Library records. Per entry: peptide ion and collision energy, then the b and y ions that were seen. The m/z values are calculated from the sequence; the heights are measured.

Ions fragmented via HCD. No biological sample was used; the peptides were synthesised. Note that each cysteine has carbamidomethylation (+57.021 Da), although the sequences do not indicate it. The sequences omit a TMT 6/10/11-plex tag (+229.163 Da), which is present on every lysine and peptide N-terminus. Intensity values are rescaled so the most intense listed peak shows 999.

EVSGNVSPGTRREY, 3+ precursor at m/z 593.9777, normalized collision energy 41
182.081  30 (y1)
312.167  10 (y4++)
359.213  200 (b1)
439.728  100 (y7++)
458.281  190 (b2)
467.225  60 (y3)
483.244  50 (y8++)
532.778  20 (y9++)
545.313  200 (b3)
602.335  380 (b4)
618.310  30 (y11++)
657.354  30 (b11++)
661.826  50 (y12++)
711.360  120 (y13++)
716.378  999 (b5)
781.395  20 (y6)
815.446  100 (b6)
878.448  60 (y7)
902.478  50 (b7)
965.480  20 (y8)

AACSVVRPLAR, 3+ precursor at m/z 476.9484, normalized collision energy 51
175.119  999 (y1)
228.650  20 (y4++)
246.156  140 (y2)
301.207  759 (b1)
356.235  10 (y6++)
359.240  90 (y3)
372.244  719 (b2)
449.285  30 (y8++)
456.293  549 (y4)
487.276  20 (b7++)
529.300  20 (y9++)
532.275  559 (b3)
535.803  10 (b8++)
564.819  10 (y10++)
619.307  430 (b4)
718.376  90 (b5)
817.444  30 (b6)
973.545  10 (b7)
1070.598  10 (b8)

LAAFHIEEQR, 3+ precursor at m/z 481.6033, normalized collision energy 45
175.119  230 (y1)
303.178  340 (y2)
343.254  330 (b1)
385.232  40 (b5++)
406.206  20 (y6++)
414.291  749 (b2)
432.220  110 (y3)
485.328  999 (b3)
561.263  280 (y4)
632.397  390 (b4)
674.347  270 (y5)
769.456  20 (b5)
811.406  40 (y6)

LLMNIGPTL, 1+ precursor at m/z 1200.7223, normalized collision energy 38
233.150  20 (y2)
330.202  60 (y3)
343.254  789 (b1)
387.224  30 (y4)
456.338  759 (b2)
587.379  579 (b3)
701.422  999 (b4)
814.506  120 (b5)
871.527  100 (b6)

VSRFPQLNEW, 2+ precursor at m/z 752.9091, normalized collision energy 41
205.097  788 (y1)
329.239  999 (b1)
334.140  158 (y2)
408.750  263 (b5++)
416.271  315 (b2)
472.779  946 (b6++)
529.321  420 (b7++)
545.277  210 (y8++)
572.372  946 (b3)
586.343  683 (b8++)
650.864  263 (b9++)
719.440  263 (b4)
786.378  315 (y6)
816.493  473 (b5)
944.552  526 (b6)
1057.636  158 (b7)
1089.548  210 (y8)
1171.678  315 (b8)
1176.580  315 (y9)

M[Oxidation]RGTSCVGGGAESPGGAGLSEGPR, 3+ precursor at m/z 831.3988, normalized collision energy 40
175.119  80 (y1)
272.172  40 (y2)
329.193  440 (y3)
458.236  60 (y4)
469.723  50 (b6++)
499.257  170 (y11++)
519.257  20 (b7++)
542.773  20 (y12++)
545.268  160 (y5)
547.768  20 (b8++)
576.279  30 (b9++)
604.789  100 (b10++)
640.308  70 (b11++)
658.352  70 (y6)
704.829  90 (b12++)
715.373  250 (y7)
748.345  40 (b13++)
786.410  120 (y8)
843.432  240 (y9)
853.893  10 (b16++)
900.453  579 (y10)
917.922  10 (b18++)
997.506  999 (y11)
1058.495  30 (y23++)
1084.538  360 (y12)
1159.539  20 (b23++)
1213.581  130 (y13)
1284.618  40 (y14)
1341.639  40 (y15)
1398.661  50 (y16)
1455.682  90 (y17)
1554.751  20 (y18)

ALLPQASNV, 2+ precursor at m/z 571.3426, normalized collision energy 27
232.129  200 (y2)
301.207  10 (b1)
319.161  80 (y3)
390.198  40 (y4)
414.291  70 (b2)
527.375  999 (b3)
615.310  90 (y6)
624.428  20 (b4)
752.487  300 (b5)
823.524  170 (b6)
910.556  140 (b7)
1024.599  20 (b8)

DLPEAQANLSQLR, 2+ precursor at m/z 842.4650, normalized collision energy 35
175.119  200 (y1)
288.203  30 (y2)
345.197  999 (b1)
416.262  20 (y3)
458.281  360 (b2)
503.294  40 (y4)
555.334  20 (b3)
613.828  10 (y11++)
616.378  30 (y5)
684.377  100 (b4)
730.421  20 (y6)
755.414  60 (b5)
801.458  40 (y7)
883.472  50 (b6)
929.516  30 (y8)
954.509  30 (b7)
1000.553  80 (y9)
1068.552  40 (b8)
1129.596  20 (y10)
1181.636  10 (b9)
1226.649  210 (y11)
1339.733  100 (y12)
1509.811  10 (b12)

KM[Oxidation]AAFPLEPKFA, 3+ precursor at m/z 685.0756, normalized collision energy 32
237.123  29 (y2)
294.218  29 (b1++)
346.221  88 (y4++)
367.735  29 (b2++)
403.254  118 (b3++)
438.772  411 (b4++)
512.307  588 (b5++)
515.810  176 (y7++)
560.833  29 (b6++)
587.428  29 (b1)
589.345  59 (y8++)
594.381  59 (y3)
617.375  147 (b7++)
681.896  235 (b8++)
691.434  999 (y4)
820.477  147 (y5)
876.538  59 (b4)
933.561  88 (y6)
1023.606  88 (b5)
1030.613  323 (y7)
1177.682  59 (y8)